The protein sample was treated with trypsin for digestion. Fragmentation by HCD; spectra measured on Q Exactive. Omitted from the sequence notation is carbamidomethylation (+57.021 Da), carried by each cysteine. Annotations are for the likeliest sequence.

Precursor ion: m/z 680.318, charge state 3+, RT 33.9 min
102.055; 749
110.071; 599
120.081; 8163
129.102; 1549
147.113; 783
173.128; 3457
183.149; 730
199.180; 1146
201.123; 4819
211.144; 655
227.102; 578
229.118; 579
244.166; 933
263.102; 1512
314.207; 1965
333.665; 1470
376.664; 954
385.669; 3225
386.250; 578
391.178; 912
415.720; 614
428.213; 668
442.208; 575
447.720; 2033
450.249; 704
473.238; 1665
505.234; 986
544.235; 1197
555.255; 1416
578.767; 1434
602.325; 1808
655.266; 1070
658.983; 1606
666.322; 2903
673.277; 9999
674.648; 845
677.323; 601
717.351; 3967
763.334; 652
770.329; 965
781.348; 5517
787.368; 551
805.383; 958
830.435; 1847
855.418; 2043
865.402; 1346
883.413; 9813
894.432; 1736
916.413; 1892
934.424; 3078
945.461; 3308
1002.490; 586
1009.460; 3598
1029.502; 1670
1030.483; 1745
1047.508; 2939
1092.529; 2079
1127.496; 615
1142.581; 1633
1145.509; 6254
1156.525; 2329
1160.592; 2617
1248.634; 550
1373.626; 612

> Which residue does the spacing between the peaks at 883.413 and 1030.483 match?
Delta = 147.070; match: phenylalanine (F) (residue mass 147.068).

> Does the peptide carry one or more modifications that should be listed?
Yes, modified as follows: oxidation on M14.

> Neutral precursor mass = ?
The calculation (m/z − 1.00728) × 3 returns 2037.932 Da.

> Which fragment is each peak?
147.113 y1 +K; 450.249 y3 +M(+15.99)R; 666.322 y5 +SE; 333.665 y5^2; 781.348 y6 +D; 391.178 y6^2; 894.432 y7 +I; 447.720 y7^2; 1009.460 y8 +D; 505.234 y8^2; 1156.525 y9 +F; 578.767 y9^2; 544.235 b4; 673.277 b5 +E; 770.329 b6 +P; 385.669 b6^2; 883.413 b7 +L; 442.208 b7^2; 1030.483 b8 +F; 1145.509 b9 +D; 1373.626 b11 +ID; 129.102 y1-H2O; 386.250 y3-CH4SO; 602.325 y5-CH4SO; 717.351 y6-CH4SO; 763.334 y6-H2O; 830.435 y7-CH4SO; 415.720 y7-CH4SO^2; 945.461 y8-CH4SO; 473.238 y8-CH4SO^2; 1092.529 y9-CH4SO; 655.266 b5-H2O; 376.664 b6-H2O^2; 865.402 b7-H2O; 1127.496 b9-H2O; 102.055 a1; 855.418 a7; 1002.490 a8; 658.983 precursor-CH4SO^3; 674.648 precursor-NH3^3; 183.149 internal PL-CO; 201.123 internal DI-CO; 211.144 internal PL; 227.102 internal EP; 229.118 internal DI; 263.102 internal FD; 120.081 F immonium

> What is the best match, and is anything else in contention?
EREEEPLFDIDSEM(+15.99)RK (0.99)

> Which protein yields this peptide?
Titin (TTN, Q8WZ42), residues 27106 to 27121.

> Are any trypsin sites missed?
Cleavage was missed after R2 and R15, for a total of 2.

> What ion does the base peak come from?
That peak, m/z 673.277, is b5: the first 5 residues (EREEE), charge 1+.